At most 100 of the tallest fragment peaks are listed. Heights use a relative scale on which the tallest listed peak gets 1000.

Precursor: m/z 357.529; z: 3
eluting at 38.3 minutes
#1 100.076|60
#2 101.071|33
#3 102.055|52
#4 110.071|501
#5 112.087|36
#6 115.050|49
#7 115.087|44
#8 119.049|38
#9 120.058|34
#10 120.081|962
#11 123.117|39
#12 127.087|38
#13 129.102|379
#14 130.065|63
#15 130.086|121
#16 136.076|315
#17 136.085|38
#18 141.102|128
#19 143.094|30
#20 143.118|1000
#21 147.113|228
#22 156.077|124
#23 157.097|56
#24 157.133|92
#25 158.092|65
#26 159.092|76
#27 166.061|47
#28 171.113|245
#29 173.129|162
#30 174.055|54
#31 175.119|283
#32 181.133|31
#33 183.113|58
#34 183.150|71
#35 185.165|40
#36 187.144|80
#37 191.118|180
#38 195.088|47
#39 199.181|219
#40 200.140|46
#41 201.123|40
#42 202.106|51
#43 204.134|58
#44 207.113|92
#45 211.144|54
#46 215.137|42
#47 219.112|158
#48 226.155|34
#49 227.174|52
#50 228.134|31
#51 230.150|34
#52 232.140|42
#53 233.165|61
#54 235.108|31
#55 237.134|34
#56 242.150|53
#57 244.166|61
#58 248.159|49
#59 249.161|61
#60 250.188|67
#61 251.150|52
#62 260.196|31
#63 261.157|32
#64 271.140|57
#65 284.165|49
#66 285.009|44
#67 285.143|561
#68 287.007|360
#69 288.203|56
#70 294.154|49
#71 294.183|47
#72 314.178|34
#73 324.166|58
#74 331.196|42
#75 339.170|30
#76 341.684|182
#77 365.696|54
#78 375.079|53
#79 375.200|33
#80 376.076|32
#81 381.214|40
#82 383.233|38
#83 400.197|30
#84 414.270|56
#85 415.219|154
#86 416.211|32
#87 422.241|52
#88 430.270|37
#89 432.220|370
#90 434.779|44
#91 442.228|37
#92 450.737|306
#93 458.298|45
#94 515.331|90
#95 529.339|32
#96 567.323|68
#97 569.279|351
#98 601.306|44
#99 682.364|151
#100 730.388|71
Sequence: GLAFLHGAER [very high]
Matched intensity: 53%
Bonds covered: 7 of 9
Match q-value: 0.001
Peaks accounted for:
m/z 175.119: y1 +R
m/z 375.200: y3 +AE
m/z 432.220: y4 +G
m/z 569.279: y5 +H
m/z 285.143: y5++
m/z 682.364: y6 +L
m/z 341.684: y6++
m/z 415.219: y7++ +F
m/z 450.737: y8++ +A
m/z 171.113: b2 +GL
m/z 242.150: b3 +A
m/z 158.092: y1-NH3
m/z 442.228: y8-NH3++
m/z 143.118: a2
m/z 191.118: internal-AF-CO
m/z 195.088: internal-HG
m/z 219.112: internal-AF
m/z 233.165: internal-FL-CO
m/z 251.150: internal-LH
m/z 261.157: internal-FL
m/z 102.055: imm. E
m/z 110.071: imm. H
m/z 112.087: imm. R-NH3
m/z 120.081: imm. F

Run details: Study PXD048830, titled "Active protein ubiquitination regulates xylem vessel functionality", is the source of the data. Material from Arabidopsis thaliana was analysed. The sample: material: seedling; treatment: dexamethasone (DEX); dose: 10 uM; time: 6 h; medium: Murashige and Skoog medium; extract: ubiquitin remnant (K-ε-GG) peptide immunoprecipitation. The proteins underwent trypsin digestion. MS/MS on Q Exactive Plus, fragmentation by HCD.